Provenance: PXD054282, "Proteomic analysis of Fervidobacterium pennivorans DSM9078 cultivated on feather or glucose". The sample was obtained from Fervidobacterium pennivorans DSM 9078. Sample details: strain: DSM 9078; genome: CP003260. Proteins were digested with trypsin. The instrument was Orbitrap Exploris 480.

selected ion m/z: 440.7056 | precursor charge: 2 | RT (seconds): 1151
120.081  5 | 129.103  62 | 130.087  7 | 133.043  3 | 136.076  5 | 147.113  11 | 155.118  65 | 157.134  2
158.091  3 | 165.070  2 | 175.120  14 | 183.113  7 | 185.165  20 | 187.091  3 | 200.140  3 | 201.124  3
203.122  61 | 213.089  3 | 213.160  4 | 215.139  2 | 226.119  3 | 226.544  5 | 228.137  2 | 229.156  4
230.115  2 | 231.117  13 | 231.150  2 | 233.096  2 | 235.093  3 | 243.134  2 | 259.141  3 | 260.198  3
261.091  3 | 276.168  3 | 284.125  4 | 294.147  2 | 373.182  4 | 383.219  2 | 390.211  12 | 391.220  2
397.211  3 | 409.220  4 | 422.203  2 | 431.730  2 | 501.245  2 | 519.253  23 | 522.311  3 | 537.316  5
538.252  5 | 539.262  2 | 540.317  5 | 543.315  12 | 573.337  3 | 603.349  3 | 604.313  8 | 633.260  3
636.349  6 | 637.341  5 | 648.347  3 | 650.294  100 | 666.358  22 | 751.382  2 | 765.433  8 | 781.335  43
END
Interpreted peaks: y1 +R = 175.120; y2 +T = 276.168; y3 +N = 390.211; y4 +E = 519.253; y5 +M = 650.294; y6 +M = 781.335; b2 +VM = 231.117; y1-17 = 158.091; y2-17 = 259.141; y3-17 = 373.182; y4-18 = 501.245; a2 = 203.122; int(ME-28) = 233.096; int(ME) = 261.091
Sequence: VMMENTR (prob. 99%)
PTMs: none
Molecular formula: C34H61N11O12S2
Monoisotopic mass: 879.3943 Da
Share of listed intensity explained: 45%
Bonds covered: 6 of 6
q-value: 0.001
Protein: PAS domain S-box/diguanylate cyclase (GGDEF) domain-containing protein (Ferpe_1131, H9UCI9)
Organism: Fervidobacterium pennivorans
Neutral mass: 879.397 Da
Order not fixed by the main ion series: none